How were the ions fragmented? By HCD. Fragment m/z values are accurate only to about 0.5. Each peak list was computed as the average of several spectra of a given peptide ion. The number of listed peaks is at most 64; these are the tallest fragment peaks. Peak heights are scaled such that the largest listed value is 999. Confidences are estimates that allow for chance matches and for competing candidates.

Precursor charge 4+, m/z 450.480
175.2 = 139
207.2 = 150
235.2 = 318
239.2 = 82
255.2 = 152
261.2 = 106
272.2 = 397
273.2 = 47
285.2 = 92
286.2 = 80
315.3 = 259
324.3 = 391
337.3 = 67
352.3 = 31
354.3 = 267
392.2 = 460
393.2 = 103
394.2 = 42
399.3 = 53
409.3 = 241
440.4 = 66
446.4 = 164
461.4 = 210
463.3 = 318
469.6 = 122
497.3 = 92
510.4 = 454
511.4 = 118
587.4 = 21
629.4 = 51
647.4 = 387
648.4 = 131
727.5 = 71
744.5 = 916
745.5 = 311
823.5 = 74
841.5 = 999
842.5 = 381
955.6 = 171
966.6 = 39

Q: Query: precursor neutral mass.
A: 1797.891 Da, found by subtracting 1.00728 from the m/z and multiplying the difference by 4.

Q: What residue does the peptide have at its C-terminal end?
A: Arginine (R).

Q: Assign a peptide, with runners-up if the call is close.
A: {"IDYAPGGGLNPPHTHPR": 0.99}

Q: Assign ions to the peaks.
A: y1 175.2 | y2 272.2 | y3 409.3 | y4 510.4 | y5 647.4 | y5++ 324.3 | y6 744.5 | y7 841.5 | y8 955.6 | b3 392.2 | b4 463.3 | y2-NH3 255.2 | y5-H2O 629.4 | y6-NH3 727.5 | y7-H2O 823.5 | b3 M+1 393.2 | y4 M+1 511.4 | y5 M+1 648.4 | y6 M+1 745.5 | y7 M+1 842.5

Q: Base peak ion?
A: m/z 841.5 = y7; the last 7 residues (PPHTHPR), charge 1+.

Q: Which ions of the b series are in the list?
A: b3 and b4.

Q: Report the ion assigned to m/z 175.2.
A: The ion y1 accounts for m/z 175.2: the last residue (R), charge 1+.